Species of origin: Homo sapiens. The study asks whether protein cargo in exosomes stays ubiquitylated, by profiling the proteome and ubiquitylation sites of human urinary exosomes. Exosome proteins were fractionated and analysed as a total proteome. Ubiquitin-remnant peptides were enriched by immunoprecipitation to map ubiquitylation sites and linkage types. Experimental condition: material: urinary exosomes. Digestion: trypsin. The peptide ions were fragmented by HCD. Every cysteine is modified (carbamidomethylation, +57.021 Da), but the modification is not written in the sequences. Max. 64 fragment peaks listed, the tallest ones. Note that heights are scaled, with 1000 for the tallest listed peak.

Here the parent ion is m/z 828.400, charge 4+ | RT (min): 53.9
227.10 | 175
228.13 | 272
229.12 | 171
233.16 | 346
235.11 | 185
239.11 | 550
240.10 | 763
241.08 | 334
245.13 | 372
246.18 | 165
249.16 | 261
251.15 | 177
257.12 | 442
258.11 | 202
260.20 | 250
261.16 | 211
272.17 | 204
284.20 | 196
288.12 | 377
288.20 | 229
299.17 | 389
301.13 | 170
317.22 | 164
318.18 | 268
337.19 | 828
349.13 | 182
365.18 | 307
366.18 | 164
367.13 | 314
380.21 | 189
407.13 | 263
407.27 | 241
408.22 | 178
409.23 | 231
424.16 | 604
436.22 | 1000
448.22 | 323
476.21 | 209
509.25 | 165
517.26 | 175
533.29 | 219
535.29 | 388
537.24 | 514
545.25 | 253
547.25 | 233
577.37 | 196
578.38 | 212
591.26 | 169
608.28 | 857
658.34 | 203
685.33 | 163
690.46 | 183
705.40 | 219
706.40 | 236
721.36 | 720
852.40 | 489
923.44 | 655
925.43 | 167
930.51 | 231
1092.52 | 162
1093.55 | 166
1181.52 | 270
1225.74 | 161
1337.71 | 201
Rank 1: DNHGIALMAYISEAQEQTPFYHLFSEAVK via the M+1 peak
Match confidence: tentative
Other possibilities: DNHGIALMAYISEAQ[+0.9840]EQTPFYHLFSEAVK - speculative; DNHGIALMAYISEAQEQ[+0.9840]TPFYHLFSEAVK - speculative
Protein: Ecto-ADP-ribosyltransferase 3 (ART3, Q13508); Location: 92-120; Precursor neutral mass: 3309.571 Da (M+1 peak)
Assigned peaks (best match): {"y2": 246.18, "internal-SEA": 288.12, "y3": 317.22, "b3-H2O": 349.13, "b3": 367.13, "b4-NH3": 407.13, "b4": 424.16, "a5": 509.25, "y5": 533.29, "b5": 537.24, "internal-PFYH": 545.25, "b6-NH3": 591.26, "b6": 608.28, "b7": 721.36, "b8": 852.40, "b9": 923.44, "y8": 930.51, "y9": 1093.55, "b21-H2O 2+": 1181.52, "y11": 1337.71}